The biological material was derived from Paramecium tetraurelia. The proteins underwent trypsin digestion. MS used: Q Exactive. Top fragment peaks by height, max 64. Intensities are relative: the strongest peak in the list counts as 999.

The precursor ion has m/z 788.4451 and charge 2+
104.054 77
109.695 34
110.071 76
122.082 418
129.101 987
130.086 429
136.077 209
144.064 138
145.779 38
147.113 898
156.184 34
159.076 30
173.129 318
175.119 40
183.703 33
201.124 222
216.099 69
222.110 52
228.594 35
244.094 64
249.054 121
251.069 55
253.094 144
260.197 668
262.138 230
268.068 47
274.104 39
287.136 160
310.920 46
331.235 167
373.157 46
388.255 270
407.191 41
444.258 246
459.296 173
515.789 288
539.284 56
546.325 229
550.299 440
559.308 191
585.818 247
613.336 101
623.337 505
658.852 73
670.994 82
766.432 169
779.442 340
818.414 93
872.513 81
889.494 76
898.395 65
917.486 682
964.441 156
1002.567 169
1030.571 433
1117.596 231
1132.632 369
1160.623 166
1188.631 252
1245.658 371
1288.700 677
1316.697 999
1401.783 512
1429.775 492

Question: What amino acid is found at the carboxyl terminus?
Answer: That is lysine (K).

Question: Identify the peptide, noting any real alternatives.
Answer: TVSRPYGGVLSAGALK (prob. 99%)

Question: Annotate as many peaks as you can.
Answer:
1316.697	b14
129.101	y1-H2O
147.113	y1
917.486	b9
1288.700	a14
260.197	y2
1401.783	a15
623.337	b13++
1429.775	b15
550.299	b11-H2O++
1030.571	b10
130.086	y1-NH3
1245.658	b13
1132.632	y12
779.442	parent-H2O++
173.129	a2
515.789	b10++
388.255	y4
1188.631	b12
585.818	b12-H2O++
444.258	b4
1117.596	b11
546.325	y6
201.124	b2
136.077	imm(Y)
559.308	b11++
459.296	y5
1002.567	a10
331.235	y3
287.136	int(SAGA)
818.414	b8
872.513	y10
889.494	a9
658.852	b14++
216.099	int(SAG)
159.076	int(SA)

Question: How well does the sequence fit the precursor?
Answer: theoretical_mz=788.4463; error=-1.5 ppm.

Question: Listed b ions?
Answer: b2, b4, b8, b9, b10, b11, b12, b13, b14 and b15.